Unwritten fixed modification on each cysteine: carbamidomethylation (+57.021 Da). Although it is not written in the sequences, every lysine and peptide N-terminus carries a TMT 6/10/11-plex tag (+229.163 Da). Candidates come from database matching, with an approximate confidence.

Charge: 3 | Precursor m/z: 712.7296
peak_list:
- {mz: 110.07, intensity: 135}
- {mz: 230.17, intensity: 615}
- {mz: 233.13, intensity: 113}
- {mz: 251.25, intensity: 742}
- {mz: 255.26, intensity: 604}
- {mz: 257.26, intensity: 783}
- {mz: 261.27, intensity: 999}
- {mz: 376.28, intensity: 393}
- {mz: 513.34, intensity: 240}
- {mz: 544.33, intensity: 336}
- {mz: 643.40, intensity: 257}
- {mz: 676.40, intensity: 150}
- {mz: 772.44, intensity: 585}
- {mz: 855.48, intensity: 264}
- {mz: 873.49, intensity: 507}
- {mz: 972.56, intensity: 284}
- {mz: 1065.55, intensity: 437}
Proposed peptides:
1. LNSVETVVPYEYHK (confidence 99%)
Modified residues: only the fixed ones
Chemical formula: C93[13C]8H156N20[15N]2O28
Calculated monoisotopic mass: 2135.1669 Da
Share of listed intensity explained: 56%
Backbone bonds with an ion: 9 of 13
Measured neutral mass: 2135.167 Da
Order not shown by the fragments: L1-S3, P9-E11
Identified fragments:
whole tag	230.17
b5	772.44
b6	873.49
y6	1065.55
y1	376.28
b3	544.33
b7	972.56
b6-18	855.48
b4	643.40
y2	513.34
y3	676.40
imm. H	110.07

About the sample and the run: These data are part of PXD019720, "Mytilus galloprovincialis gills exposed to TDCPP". The analysed material came from Mytilus galloprovincialis. Conditions of this sample: run type: fraction series; material: gills; mixed conditions: control, solvent control (acetone) and TDCPP 10 µg/L at 7 and 28 days; extract: high pH reversed-phase peptide fraction; fraction: fraction 6. Peptides were produced with trypsin as the protease. Spectra from LTQ Orbitrap Elite.